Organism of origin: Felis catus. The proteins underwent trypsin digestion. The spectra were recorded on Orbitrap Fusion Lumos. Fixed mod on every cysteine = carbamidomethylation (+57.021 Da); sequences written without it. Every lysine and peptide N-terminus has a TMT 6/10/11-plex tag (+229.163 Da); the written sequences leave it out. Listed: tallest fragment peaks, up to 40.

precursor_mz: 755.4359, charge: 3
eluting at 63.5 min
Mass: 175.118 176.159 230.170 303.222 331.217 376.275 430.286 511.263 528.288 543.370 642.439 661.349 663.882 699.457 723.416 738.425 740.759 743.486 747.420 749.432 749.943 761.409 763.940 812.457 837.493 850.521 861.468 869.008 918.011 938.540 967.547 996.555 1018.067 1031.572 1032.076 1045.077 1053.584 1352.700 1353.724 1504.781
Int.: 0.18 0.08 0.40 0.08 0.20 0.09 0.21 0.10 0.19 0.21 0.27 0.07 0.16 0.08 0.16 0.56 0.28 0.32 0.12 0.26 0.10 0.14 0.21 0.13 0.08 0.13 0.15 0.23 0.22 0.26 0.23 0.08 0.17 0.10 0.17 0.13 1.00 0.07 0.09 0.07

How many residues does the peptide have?
It has 20 residues.

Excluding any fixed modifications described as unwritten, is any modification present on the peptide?
Nope.

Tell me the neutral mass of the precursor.
2263.286 Da; that is (m/z − 1.00728) times 3.

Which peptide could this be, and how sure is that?
TVIVTPSQRDTVPLPAGGAR (near certain)

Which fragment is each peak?
175.118 → y1
230.170 → tag ion
303.222 → a1
331.217 → b1
430.286 → b2
511.263 → y6-NH3
528.288 → y6
543.370 → b3
642.439 → b4
663.882 → b10(2+)
738.425 → y8
743.486 → b5
749.432 → p-H2O(3+)
761.409 → y15(2+)
763.940 → b12(2+)
837.493 → y9
861.468 → y17(2+)
869.008 → b14(2+)
918.011 → y18(2+)
938.540 → y10
967.547 → y19(2+)
1504.781 → y15-NH3

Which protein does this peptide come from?
phosphoenolpyruvate carboxykinase (GTP) (PCK2, A0ABI7ZXR9), residues 109 to 128.

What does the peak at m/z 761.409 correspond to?
What appears at m/z 761.409 is y15(2+), namely the last 15 residues (PSQRDTVPLPAGGAR), charge 2+.

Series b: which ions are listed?
b1, b2, b3, b4, b5, b10, b12 and b14.